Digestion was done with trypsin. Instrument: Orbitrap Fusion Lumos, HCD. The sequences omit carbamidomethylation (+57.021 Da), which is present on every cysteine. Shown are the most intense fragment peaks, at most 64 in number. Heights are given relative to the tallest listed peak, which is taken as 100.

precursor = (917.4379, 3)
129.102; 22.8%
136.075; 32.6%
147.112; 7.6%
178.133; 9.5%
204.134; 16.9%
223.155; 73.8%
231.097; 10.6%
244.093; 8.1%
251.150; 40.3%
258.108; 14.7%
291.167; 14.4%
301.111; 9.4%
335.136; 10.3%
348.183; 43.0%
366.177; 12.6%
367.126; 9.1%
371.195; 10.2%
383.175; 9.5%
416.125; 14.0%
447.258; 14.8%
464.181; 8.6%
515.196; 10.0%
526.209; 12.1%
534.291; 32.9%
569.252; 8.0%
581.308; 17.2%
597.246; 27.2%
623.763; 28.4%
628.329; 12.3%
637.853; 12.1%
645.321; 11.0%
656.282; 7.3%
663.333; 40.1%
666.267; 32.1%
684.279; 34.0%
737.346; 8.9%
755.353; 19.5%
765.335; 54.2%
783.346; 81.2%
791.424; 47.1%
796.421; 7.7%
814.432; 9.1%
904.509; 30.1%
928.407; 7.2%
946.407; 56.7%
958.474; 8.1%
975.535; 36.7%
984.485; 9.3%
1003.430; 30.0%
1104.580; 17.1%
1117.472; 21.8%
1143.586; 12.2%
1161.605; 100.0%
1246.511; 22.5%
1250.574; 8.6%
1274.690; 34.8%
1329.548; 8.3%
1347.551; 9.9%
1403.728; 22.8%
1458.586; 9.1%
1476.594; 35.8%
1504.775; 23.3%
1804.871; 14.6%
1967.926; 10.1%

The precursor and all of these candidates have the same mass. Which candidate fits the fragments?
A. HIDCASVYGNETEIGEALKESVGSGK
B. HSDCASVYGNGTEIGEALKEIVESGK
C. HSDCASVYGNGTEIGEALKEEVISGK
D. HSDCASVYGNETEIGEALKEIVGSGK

Option A, HIDCASVYGNETEIGEALKESVGSGK. Matched ions (b and y): 34 for A, 3 for B, 3 for C and 5 for D.

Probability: 99%
Ion assignments: y1-H2O (129.102) | imm(Y) (136.075) | y1 (147.112) | y2 (204.134) | a2 (223.155) | internal ET (231.097) | internal NE (244.093) | b2 (251.150) | internal GEA (258.108) | y3 (291.167) | internal YGN (335.136) | y4 (348.183) | b3 (366.177) | internal IGEA (371.195) | b7-H2O^2 (383.175) | y5 (447.258) | b4 (526.209) | y6 (534.291) | a5 (569.252) | y12^2 (581.308) | b5 (597.246) | b11^2 (623.763) | y13^2 (637.853) | y7-H2O (645.321) | a6 (656.282) | y7 (663.333) | b6-H2O (666.267) | b6 (684.279) | a7 (755.353) | b7-H2O (765.335) | b7 (783.346) | y8 (791.424) | y9 (904.509) | b8-H2O (928.407) | b8 (946.407) | y10 (975.535) | y19^2 (984.485) | b9 (1003.430) | y11 (1104.580) | b10 (1117.472) | y12-H2O (1143.586) | y12 (1161.605) | b11 (1246.511) | y24^2 (1250.574) | y13 (1274.690) | b12-H2O (1329.548) | b12 (1347.551) | y14 (1403.728) | b13-H2O (1458.586) | b13 (1476.594) | y15 (1504.775) | y18 (1804.871) | y19 (1967.926)